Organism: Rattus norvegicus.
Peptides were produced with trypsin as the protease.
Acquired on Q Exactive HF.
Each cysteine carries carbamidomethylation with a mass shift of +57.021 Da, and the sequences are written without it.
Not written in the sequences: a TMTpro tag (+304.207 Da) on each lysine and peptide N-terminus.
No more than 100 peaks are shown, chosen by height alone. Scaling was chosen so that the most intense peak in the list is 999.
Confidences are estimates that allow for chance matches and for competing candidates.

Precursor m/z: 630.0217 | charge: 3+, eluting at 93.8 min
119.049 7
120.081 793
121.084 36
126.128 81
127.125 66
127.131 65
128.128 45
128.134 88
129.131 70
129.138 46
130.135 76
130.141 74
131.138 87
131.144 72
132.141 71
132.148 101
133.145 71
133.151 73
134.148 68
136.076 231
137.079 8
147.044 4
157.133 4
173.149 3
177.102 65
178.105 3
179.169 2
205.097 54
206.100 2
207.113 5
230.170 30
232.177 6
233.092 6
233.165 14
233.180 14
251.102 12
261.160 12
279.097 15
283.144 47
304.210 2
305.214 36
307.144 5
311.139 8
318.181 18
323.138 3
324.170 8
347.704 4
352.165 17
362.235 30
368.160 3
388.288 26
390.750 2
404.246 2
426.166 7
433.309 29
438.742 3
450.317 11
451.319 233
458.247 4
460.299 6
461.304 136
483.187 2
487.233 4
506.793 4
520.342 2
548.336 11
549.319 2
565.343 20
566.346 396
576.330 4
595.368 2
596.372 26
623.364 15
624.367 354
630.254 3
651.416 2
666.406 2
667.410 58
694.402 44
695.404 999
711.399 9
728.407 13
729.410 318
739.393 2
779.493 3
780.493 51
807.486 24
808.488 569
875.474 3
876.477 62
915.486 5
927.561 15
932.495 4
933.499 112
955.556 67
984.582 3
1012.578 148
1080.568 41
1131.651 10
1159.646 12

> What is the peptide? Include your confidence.
GVYAIFGFYDK (0.99)

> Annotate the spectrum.
120.081 is F immonium, 121.084 is F immonium isotope, 126.128 is reporter, 127.125 is reporter, 127.131 is reporter, 128.128 is reporter, 128.134 is reporter, 129.131 is reporter, 129.138 is reporter, 130.135 is reporter, 130.141 is reporter, 131.138 is reporter, 131.144 is reporter, 132.141 is reporter, 132.148 is reporter, 133.145 is reporter, 133.151 is reporter, 134.148 is reporter, 136.076 is Y immonium, 137.079 is Y immonium isotope, 177.102 is internal-FG-CO, 178.105 is internal-FG-CO isotope, 205.097 is internal-FG, 206.100 is internal-FG isotope, 233.165 is internal-IF-CO, 251.102 is internal-YD-CO, 261.160 is internal-IF, 279.097 is internal-YD, 283.144 is internal-FY-CO, 305.214 is tag ion, 311.139 is internal-FY, 318.181 is internal-IFG, 352.165 is internal-FGF, 362.235 is b1, 368.160 is internal-GFY, 426.166 is internal-FYD, 433.309 is a2, 438.742 is y4++, 451.319 is y1, 458.247 is y5-H2O++, 461.304 is b2, 483.187 is internal-GFYD, 548.336 is y2-H2O, 549.319 is y2-NH3, 566.346 is y2, 596.372 is a3, 624.367 is b3, 667.410 is a4, 695.404 is b4, 711.399 is y3-H2O, 729.410 is y3, 780.493 is a5, 808.488 is b5, 876.477 is y4, 915.486 is y5-H2O, 927.561 is a6, 933.499 is y5, 955.556 is b6, 984.582 is a7, 1012.578 is b7, 1080.568 is y6, 1131.651 is a8, 1159.646 is b8

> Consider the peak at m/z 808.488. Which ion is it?
mz=808.488; ion=b5; description=the first 5 residues (GVYAI), charge 1+

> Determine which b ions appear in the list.
b1, b2, b3, b4, b5, b6, b7 and b8.

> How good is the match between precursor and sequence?
The m/z should be 630.0215 in theory, so the error is +0.3 ppm.

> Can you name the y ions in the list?
y1, y2, y3, y4, y5 and y6.